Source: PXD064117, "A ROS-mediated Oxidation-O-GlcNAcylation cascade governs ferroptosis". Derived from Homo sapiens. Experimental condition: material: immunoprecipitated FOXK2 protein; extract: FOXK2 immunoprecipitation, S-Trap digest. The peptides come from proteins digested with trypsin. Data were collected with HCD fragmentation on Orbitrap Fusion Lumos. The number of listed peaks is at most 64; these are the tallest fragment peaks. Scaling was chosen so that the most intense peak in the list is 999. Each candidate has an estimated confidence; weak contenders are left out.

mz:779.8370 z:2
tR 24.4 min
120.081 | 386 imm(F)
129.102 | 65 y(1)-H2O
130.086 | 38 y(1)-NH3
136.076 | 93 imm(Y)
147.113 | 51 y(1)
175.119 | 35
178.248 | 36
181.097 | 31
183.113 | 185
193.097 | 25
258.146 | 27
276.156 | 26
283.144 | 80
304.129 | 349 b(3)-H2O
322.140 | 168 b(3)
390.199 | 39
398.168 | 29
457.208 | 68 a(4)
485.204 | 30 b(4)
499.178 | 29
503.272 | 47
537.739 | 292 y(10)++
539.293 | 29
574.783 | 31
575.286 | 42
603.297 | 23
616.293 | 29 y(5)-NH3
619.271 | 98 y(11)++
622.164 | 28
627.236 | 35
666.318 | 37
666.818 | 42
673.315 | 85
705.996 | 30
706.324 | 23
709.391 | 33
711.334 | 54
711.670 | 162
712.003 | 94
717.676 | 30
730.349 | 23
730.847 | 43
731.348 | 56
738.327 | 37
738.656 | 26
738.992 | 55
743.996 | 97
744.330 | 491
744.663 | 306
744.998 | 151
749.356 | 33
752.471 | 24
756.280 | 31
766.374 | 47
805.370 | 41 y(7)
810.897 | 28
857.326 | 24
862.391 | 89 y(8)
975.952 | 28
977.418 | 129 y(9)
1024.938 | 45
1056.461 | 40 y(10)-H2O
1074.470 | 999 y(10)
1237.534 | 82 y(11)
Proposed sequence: SSFYPDGGDQE(+57.02)TAK [doubtful]
Neutral mass: 1557.659 Da